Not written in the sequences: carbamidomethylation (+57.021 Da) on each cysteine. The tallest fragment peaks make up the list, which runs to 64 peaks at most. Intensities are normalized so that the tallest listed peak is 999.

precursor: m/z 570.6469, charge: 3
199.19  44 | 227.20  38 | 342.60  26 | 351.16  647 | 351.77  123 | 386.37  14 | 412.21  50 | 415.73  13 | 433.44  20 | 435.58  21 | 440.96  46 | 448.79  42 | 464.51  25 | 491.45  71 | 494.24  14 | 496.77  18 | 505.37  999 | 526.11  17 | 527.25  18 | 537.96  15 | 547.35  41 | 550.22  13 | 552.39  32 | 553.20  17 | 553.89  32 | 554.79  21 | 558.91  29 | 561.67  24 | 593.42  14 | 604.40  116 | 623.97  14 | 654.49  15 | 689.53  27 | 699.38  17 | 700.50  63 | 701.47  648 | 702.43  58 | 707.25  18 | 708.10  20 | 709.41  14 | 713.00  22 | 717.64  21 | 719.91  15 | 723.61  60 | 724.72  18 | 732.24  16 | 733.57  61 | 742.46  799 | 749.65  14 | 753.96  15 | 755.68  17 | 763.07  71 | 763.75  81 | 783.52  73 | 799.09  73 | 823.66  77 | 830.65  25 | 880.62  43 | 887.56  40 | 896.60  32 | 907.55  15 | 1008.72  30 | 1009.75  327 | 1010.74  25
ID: IIAR(+10)PYVGEPGNFTR(+10)
Posterior probability: 0.99
Modified residues: a heavy SILAC label on R4 and a heavy SILAC label on R15 | Molecular formula: C65[13C]12H120N14[15N]8O21 | Monoisotopic mass: 1708.9164 Da | Intensity explained: 77% | Cleavages seen: 10 of 14 | Protein: Phosphopentomutase (deoB, A6QDC3) | Position in protein: 194-208 | Organism: Staphylococcus aureus | Precursor neutral mass: 1708.919 Da | Order taken from the database: A3-R4, P5-V7, N12-F13
Assignments:
505.37 → b9++
742.46 → y13++
701.47 → y6
351.16 → y6++
1009.75 → b9
604.40 → y5
763.75 → b14++
823.66 → b7
799.09 → y14++
702.43 → y6 iso1
440.96 → b8++
199.19 → a2
880.62 → b8
547.35 → y4
887.56 → y8
227.20 → b2
553.89 → b10++
1010.74 → b9 iso1
464.51 → b4
713.00 → b13++

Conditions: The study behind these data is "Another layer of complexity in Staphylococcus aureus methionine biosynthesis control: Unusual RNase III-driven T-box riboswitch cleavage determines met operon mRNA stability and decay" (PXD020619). organism=Staphylococcus aureus subsp. aureus str. Newman. Enzymatic digestion was performed using trypsin. Spectra were acquired by CID fragmentation. MS2 resolution: low (0.5 m/z tolerance).